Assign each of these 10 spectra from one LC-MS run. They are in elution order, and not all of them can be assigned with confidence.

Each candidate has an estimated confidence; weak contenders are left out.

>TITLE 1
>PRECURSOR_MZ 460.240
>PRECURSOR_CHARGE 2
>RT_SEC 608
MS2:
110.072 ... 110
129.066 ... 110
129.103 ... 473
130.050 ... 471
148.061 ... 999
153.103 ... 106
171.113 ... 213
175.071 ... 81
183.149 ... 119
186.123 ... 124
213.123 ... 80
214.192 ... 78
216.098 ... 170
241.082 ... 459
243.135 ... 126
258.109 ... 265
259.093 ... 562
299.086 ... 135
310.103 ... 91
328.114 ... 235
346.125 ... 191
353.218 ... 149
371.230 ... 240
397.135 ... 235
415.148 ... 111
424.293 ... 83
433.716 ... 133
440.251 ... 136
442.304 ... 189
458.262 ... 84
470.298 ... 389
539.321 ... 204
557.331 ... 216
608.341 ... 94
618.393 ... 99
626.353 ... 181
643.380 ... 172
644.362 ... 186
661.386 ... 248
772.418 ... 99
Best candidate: KIEVSSQE - almost certain
Modified residues: none | Elemental formula: C38H66N10O16 | Explained intensity: 57% | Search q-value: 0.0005 | Organism: Saccharomyces cerevisiae | Stretches of unproven order: K1-E3
Fragment assignments: y1-H2O (130.050), y1 (148.061), SS internal (175.071), a2 (214.192), SQ internal (216.098), IE internal (243.135), y2-H2O (258.109), y2-NH3 (259.093), y3-NH3 (346.125), b3-H2O (353.218), b3 (371.230), a4 (442.304), b4 (470.298), b5-H2O (539.321), b5 (557.331), b6-H2O (626.353), b6 (644.362), b7 (772.418)

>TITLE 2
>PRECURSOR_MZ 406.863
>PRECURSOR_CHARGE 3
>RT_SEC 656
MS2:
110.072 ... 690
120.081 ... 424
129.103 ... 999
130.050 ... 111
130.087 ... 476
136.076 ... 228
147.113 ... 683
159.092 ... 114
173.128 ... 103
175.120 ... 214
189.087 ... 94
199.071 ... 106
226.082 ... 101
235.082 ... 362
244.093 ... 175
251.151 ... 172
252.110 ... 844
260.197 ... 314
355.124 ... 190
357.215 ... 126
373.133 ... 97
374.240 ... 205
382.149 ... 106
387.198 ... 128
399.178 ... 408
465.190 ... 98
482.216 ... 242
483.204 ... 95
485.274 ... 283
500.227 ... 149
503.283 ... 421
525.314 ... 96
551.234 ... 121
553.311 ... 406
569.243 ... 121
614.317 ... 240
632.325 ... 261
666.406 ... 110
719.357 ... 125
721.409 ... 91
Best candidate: NHFTSEENLK - almost certain
Modified residues: none | Elemental formula: C52H79N15O19 | Explained intensity: 80% | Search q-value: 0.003 | Organism: Saccharomyces cerevisiae | Stretches of unproven order: N1-H2
Fragment assignments: immonium H (110.072), immonium F (120.081), y1-H2O (129.103), y1-NH3 (130.087), y1 (147.113), TS internal (189.087), EN-H2O internal (226.082), b2-NH3 (235.082), EN internal (244.093), b2 (252.110), y2 (260.197), EEN-H2O internal (355.124), y3-NH3 (357.215), EEN internal (373.133), y3 (374.240), b3-NH3 (382.149), b3 (399.178), b4-H2O (482.216), b4-NH3 (483.204), y4-H2O (485.274), b4 (500.227), y4 (503.283), b5-H2O (569.243), y5-H2O (614.317), y5 (632.325), y6 (719.357)

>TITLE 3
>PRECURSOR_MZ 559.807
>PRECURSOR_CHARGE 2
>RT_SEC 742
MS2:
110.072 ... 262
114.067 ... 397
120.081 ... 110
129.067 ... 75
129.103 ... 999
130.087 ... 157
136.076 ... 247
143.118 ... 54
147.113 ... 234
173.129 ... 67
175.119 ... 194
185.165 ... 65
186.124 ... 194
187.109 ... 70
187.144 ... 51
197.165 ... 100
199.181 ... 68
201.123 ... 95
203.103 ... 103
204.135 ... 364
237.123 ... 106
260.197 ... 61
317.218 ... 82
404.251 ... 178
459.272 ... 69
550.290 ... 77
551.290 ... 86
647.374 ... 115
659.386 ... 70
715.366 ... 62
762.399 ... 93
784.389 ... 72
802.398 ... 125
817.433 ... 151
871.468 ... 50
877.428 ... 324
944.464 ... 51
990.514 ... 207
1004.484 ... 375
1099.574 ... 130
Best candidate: KIDDSGVSIGK - almost certain
Modified residues: none | Elemental formula: C47H83N13O18 | Explained intensity: 53% | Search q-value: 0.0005 | Organism: Saccharomyces cerevisiae | Stretches of unproven order: S5-V7
Fragment assignments: y1-H2O (129.103), y1-NH3 (130.087), y1 (147.113), y2-H2O (186.124), y2-NH3 (187.109), y2 (204.135), y3 (317.218), y4 (404.251), parent-NH3^2 (551.290), y7 (647.374), b7 (715.366), y8 (762.399), b8-H2O (784.389), b8 (802.398), y9 (877.428), y10 (990.514)

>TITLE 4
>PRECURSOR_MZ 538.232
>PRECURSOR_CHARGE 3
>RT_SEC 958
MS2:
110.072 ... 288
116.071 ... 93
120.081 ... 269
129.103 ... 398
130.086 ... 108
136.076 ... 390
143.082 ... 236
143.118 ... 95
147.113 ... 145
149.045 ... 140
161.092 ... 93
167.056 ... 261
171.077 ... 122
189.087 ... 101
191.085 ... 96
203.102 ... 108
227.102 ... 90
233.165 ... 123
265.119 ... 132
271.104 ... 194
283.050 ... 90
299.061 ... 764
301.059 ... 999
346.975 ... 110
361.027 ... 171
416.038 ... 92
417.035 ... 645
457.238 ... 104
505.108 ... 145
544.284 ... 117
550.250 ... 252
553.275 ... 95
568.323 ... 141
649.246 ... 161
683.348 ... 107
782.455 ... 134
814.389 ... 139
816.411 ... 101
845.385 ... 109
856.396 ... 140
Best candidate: KEYEPESTGSSFHD - about even
Fragment assignments: immonium H (110.072), immonium F (120.081), immonium Y (136.076), y2 (271.104), b4 (550.250), y6 (649.246)

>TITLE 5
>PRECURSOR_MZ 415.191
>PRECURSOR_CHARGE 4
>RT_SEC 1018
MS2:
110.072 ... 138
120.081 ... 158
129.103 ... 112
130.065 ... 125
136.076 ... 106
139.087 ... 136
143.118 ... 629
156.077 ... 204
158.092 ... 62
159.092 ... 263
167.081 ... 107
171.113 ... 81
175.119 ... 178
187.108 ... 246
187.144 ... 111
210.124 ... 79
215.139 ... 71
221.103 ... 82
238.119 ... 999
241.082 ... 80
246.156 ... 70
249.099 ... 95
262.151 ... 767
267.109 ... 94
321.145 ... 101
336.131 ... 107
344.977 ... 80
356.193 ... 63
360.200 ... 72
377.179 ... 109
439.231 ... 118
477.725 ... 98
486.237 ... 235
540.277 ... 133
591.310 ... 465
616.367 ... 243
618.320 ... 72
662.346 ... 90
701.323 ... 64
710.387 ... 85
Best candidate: EHSFWNRPEDNAR - almost certain
Modified residues: none | Elemental formula: C71H100N24O23 | Explained intensity: 37% | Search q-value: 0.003 | Organism: Saccharomyces cerevisiae | Stretches of unproven order: E1-H2, S3-W5, N6-R7, P8-E9
Fragment assignments: immonium H (110.072), immonium F (120.081), y1-NH3 (158.092), immonium W (159.092), y1 (175.119), y4^2 (238.119), y2 (246.156), b2-H2O (249.099), b2 (267.109), b3-H2O (336.131), y3 (360.200), y8-NH3^2 (477.725), y8^2 (486.237), y6 (701.323)

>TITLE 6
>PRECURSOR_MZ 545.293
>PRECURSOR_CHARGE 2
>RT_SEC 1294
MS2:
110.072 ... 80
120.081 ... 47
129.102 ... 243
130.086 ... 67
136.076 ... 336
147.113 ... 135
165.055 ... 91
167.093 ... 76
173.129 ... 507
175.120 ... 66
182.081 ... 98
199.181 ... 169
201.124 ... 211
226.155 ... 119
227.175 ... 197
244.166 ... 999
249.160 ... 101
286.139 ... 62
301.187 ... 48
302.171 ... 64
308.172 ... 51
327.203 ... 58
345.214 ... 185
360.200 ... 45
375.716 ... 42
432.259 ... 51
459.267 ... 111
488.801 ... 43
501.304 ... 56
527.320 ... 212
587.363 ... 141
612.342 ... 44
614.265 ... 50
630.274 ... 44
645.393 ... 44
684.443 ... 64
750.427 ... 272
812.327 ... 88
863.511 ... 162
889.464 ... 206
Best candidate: SIDESVQAIK - more likely than not
Fragment assignments: y1-H2O (129.102), y1-NH3 (130.086), y1 (147.113), a2 (173.129), b2 (201.124), y6 (645.393), y8 (889.464)

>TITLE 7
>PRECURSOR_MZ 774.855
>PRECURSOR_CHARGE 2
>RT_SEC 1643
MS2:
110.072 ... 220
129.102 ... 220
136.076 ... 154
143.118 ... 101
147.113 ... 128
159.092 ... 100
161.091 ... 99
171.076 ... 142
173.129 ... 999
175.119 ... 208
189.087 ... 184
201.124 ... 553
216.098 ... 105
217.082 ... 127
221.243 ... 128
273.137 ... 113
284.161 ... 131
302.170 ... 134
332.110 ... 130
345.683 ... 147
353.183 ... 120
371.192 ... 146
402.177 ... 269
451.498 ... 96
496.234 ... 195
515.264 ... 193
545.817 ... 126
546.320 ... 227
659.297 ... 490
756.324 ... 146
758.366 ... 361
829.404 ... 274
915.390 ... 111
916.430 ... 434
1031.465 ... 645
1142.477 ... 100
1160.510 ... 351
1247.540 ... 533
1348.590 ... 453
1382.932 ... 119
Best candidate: SLTSEDSAVYFCAR - almost certain
Modified residues: none | Elemental formula: C66H101N17O24S | Explained intensity: 71% | Stretches of unproven order: S1-L2, F11-A13
Fragment assignments: immonium Y (136.076), TS-CO internal (161.091), TS-H2O internal (171.076), a2 (173.129), y1 (175.119), TS internal (189.087), b2 (201.124), SE internal (217.082), b3-H2O (284.161), b3 (302.170), SED internal (332.110), b4-H2O (371.192), y4 (496.234), y5 (659.297), y6 (758.366), y7 (829.404), y8 (916.430), y9 (1031.465), y10 (1160.510), y11 (1247.540), y12 (1348.590)

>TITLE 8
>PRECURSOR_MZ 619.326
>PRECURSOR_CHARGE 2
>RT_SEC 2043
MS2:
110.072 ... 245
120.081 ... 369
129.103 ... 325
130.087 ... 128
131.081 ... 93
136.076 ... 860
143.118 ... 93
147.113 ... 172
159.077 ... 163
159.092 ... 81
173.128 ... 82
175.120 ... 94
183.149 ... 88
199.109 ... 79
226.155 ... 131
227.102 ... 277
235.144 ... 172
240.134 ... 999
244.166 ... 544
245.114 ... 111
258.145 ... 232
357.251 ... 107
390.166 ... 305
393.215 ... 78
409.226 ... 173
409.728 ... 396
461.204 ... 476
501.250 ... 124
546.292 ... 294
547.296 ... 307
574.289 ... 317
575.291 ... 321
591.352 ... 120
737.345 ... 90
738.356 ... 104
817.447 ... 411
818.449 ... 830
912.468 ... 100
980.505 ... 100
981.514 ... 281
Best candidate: ASVYPEYALPK - almost certain
Modified residues: none | Elemental formula: C59H88N12O17 | Explained intensity: 62% | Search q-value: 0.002 | Stretches of unproven order: A1-S2, P5-E6, Y7-A8
Fragment assignments: y1-H2O (129.103), y1-NH3 (130.087), a2 (131.081), immonium Y (136.076), y1 (147.113), b2 (159.077), PE-CO internal (199.109), y2-H2O (226.155), PE internal (227.102), b3-H2O (240.134), y2 (244.166), b3 (258.145), y3 (357.251), YPE internal (390.166), y7^2 (409.226), PEYA internal (461.204), PEYAL internal (574.289), y10-NH3^2 (575.291), y5 (591.352), y7 (817.447), y8 (980.505)

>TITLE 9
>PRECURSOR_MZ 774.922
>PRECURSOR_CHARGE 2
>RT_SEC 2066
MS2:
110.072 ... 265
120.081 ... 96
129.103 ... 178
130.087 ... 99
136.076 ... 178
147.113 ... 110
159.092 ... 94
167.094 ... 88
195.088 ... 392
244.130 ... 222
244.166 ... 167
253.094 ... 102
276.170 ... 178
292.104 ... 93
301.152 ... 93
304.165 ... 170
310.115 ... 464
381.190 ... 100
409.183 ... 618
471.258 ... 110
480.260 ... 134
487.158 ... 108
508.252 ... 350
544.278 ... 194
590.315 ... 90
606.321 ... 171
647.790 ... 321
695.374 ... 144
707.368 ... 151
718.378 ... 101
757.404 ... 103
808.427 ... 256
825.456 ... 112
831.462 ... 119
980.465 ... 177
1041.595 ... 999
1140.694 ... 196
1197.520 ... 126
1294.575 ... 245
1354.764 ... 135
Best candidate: GHDVVPLLQNEISK - almost certain
Modified residues: none | Elemental formula: C68H113N19O22 | Explained intensity: 54% | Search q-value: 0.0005 | Organism: Saccharomyces cerevisiae | Stretches of unproven order: G1-H2, P6-Q9, N10-S13
Fragment assignments: immonium H (110.072), y1-H2O (129.103), y1-NH3 (130.087), y1 (147.113), a2 (167.094), b2 (195.088), HD internal (253.094), b3-H2O (292.104), b3 (310.115), a4 (381.190), b4 (409.183), a5 (480.260), b5 (508.252), y5 (590.315), PLLQNE internal (695.374), y9 (1041.595), y12 (1354.764)

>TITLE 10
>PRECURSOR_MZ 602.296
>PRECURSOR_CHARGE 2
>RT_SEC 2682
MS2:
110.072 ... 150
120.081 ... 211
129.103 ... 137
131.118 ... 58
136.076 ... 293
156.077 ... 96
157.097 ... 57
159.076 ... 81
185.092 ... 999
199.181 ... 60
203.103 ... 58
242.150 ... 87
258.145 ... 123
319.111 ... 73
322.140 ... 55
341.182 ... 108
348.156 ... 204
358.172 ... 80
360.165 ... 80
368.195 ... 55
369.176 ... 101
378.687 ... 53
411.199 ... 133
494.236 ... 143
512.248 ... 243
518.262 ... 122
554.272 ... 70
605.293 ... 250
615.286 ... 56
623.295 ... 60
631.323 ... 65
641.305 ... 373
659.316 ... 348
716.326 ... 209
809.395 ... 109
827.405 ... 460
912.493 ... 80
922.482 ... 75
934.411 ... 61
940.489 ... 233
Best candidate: GVLSC(cam)DLVGFH - about even
Fragment assignments: immonium H (110.072), immonium F (120.081), a2 (129.103), y1 (156.077), b2 (157.097), y3 (360.165), y8 (934.411)

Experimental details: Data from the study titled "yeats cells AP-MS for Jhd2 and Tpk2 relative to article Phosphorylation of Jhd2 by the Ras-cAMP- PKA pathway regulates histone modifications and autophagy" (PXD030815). Sample species: Saccharomyces cerevisiae. Sample conditions: material: affinity-purified protein complexes from cell lysate; medium: YPD rich medium; time: grown to OD600 1.0; extract: anti-FLAG or IgG bead affinity purification, on-bead trypsin digest. Proteolysis was carried out with trypsin. The instrument was Q Exactive HF, and the fragmentation method was HCD.